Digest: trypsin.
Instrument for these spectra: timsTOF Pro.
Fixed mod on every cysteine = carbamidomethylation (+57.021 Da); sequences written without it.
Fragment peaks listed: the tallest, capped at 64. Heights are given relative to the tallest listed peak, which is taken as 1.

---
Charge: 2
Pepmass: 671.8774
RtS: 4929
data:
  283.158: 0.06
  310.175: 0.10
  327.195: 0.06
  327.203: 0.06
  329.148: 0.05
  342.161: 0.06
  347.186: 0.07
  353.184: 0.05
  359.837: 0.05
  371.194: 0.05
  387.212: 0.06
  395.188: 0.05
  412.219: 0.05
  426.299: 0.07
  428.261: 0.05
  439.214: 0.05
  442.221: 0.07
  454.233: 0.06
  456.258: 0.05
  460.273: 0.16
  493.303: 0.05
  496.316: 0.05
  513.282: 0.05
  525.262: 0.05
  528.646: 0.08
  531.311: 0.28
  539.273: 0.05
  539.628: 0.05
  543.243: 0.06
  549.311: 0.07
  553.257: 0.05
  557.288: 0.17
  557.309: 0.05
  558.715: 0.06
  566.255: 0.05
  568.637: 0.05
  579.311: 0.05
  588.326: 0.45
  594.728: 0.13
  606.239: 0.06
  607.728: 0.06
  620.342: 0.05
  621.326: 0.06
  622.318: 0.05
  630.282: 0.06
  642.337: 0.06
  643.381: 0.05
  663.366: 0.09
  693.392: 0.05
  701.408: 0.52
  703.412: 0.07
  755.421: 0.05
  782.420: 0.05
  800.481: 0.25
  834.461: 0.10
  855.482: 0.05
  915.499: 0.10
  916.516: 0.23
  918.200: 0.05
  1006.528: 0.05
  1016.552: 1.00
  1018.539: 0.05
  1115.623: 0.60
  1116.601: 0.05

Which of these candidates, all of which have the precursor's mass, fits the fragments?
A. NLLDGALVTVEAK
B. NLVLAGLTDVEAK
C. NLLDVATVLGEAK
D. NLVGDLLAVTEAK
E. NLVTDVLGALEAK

Option E. Matching b and y ions: 2 for A, 4 for B, 2 for C, 4 for D and 12 for E.

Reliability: confident
Peaks accounted for:
310.175 b3-NH3
327.203 b3
347.186 y3
460.273 y4
525.262 b5-H2O
531.311 y5
549.311 y11-H2O²⁺
588.326 y6
642.337 b6
663.366 p-NH3²⁺
701.408 y7
755.421 b7
800.481 y8
915.499 y9
1016.552 y10
1115.623 y11